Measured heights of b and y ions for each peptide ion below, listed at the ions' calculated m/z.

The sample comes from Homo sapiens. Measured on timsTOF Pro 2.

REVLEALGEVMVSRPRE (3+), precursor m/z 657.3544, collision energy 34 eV
```text
> 401.214 = 508 = y3
> 406.237 = 999 = b7++
> 487.266 = 896 = y8++
> 498.303 = 582 = b4
> 499.269 = 902 = b9++
> 548.803 = 491 = b10++
> 627.346 = 422 = b5
> 636.840 = 457 = y11++
> 644.347 = 508 = y5
> 672.359 = 628 = y12++
> 698.383 = 599 = b6
> 736.880 = 542 = y13++
> 743.416 = 51 = y6
> 793.422 = 605 = y14++
> 811.467 = 445 = b7
> 842.956 = 394 = y15++
> 868.489 = 365 = b8
> 874.456 = 348 = y7
> 907.477 = 845 = y16++
> 997.531 = 799 = b9
> 1227.640 = 417 = b11
```

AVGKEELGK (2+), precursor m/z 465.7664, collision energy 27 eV
```text
> 356.229 = 999 = b4
> 446.261 = 773 = y4
> 575.304 = 532 = y5
> 614.314 = 554 = b6
> 760.420 = 824 = y7
> 784.420 = 445 = b8
> 859.488 = 685 = y8
```

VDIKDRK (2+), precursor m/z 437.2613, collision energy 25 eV
```text
> 215.103 = 668 = b2
> 303.214 = 562 = y2
> 418.241 = 692 = y3
> 546.336 = 999 = y4
> 571.309 = 365 = b5
> 659.420 = 845 = y5
> 727.410 = 298 = b6
> 774.447 = 274 = y6
```

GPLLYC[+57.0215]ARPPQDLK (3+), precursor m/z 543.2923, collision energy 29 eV
```text
> 260.197 = 317 = y2
> 268.166 = 317 = b3
> 381.250 = 436 = b4
> 427.248 = 594 = y7++
> 542.782 = 467 = y9++
> 544.313 = 563 = b5
> 600.335 = 220 = y5
> 624.314 = 832 = y10++
> 627.327 = 264 = b11++
> 680.856 = 568 = y11++
> 697.388 = 444 = y6
> 737.398 = 999 = y12++
> 741.382 = 409 = b13++
> 853.489 = 202 = y7
> 924.526 = 374 = y8
> 931.482 = 260 = b8
> 1084.557 = 475 = y9
> 1247.620 = 97 = y10
```

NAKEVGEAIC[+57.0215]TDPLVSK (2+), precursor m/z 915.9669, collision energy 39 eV
```text
> 543.350 = 683 = y5
> 658.377 = 515 = y6
> 912.479 = 379 = b9
> 919.455 = 999 = y8
> 1072.509 = 768 = b10
> 1103.577 = 831 = y10
> 1232.619 = 515 = y11
> 1288.584 = 400 = b12
> 1289.641 = 442 = y12
> 1498.721 = 852 = b14
```

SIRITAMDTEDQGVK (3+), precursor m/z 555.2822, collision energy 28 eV
```text
> 303.203 = 172 = y3
> 321.700 = 338 = b6++
> 387.221 = 274 = b7++
> 388.693 = 338 = y7++
> 431.261 = 288 = y4
> 444.734 = 526 = b8++
> 446.206 = 241 = y8++
> 470.309 = 147 = b4
> 495.258 = 357 = b9++
> 511.727 = 221 = y9++
> 546.288 = 484 = y5
> 547.245 = 329 = y10++
> 571.356 = 269 = b5
> 617.293 = 343 = b11++
> 642.393 = 999 = b6
> 675.331 = 302 = y6
> 732.362 = 202 = y13++
> 759.367 = 238 = b14++
> 773.434 = 595 = b7
> 776.378 = 446 = y7
> 888.461 = 365 = b8
> 891.405 = 584 = y8
> 989.508 = 266 = b9
> 1022.446 = 310 = y9
> 1093.483 = 169 = y10
> 1418.658 = 246 = b13
```

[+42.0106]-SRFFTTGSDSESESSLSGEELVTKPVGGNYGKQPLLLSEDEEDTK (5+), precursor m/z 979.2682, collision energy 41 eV
```text
> 248.160 = 611 = y2
> 492.230 = 440 = y4
> 564.751 = 582 = b10++
> 580.288 = 549 = b4
> 629.273 = 43 = b11++
> 672.789 = 469 = b12++
> 681.336 = 999 = b5
> 736.300 = 540 = y6
> 737.310 = 365 = b13++
> 780.826 = 350 = b14++
> 782.383 = 658 = b6
> 839.405 = 199 = b7
> 880.884 = 360 = b16++
> 924.400 = 535 = b17++
> 926.437 = 383 = b8
> 932.962 = 464 = y16++
> 952.374 = 412 = y8
> 1041.464 = 374 = b9
> 1065.458 = 265 = y9
> 1128.496 = 379 = b10
> 1138.495 = 440 = b21++
> 1145.066 = 464 = y21++
> 1178.542 = 151 = y10
> 1188.030 = 402 = b22++
> 1257.538 = 327 = b11
> 1388.679 = 180 = y12
> 1473.613 = 294 = b13
```